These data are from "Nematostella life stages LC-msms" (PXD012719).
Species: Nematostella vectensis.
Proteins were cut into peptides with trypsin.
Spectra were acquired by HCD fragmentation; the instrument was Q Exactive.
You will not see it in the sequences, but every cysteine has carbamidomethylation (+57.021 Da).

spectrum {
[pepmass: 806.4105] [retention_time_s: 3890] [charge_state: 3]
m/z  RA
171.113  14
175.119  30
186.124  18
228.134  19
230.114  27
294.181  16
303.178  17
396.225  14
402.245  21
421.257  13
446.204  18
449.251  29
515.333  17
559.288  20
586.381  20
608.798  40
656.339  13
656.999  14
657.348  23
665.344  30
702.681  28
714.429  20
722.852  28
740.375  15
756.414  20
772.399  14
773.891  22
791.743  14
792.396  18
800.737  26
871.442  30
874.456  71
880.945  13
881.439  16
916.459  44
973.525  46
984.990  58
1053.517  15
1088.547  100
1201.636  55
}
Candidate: TPLHHAVDCGKIDVCQALVQR
P(correct): 99%
Modifications: only the fixed ones | Chemical formula: C102H169N33O31S2 | Precursor error: -0.3 ppm | Explained intensity: 85% | Bonds covered: 16 of 20 | Protein: Myotrophin (NEMVEDRAFT_v1g242297, A7S233) | Position in protein: 36-56 | Observed mass: 2416.210 Da | Order not fixed by the main ion series: T1-P2, C9-K11, Q16-A17
Peak annotations:
171.11 → a2
175.12 → y1
186.12 → GK internal
228.13 → VQ internal
294.18 → b3-H2O
303.18 → y2
402.25 → y3
421.26 → a4
449.25 → b4
515.33 → y4
608.80 → b11(2+)
656.34 → b12-H2O(2+)
657.35 → b6
665.34 → b12(2+)
702.68 → y18(3+)
714.43 → y6
722.85 → b13(2+)
740.38 → y19(3+)
756.41 → b7
773.89 → y13(2+)
800.74 → p-NH3(3+)
871.44 → b8
874.46 → y7
880.95 → y15(2+)
881.44 → y15(2+)+i
916.46 → y16(2+)
973.53 → y8
984.99 → y17(2+)
1053.52 → y18(2+)
1088.55 → y9
1201.64 → y10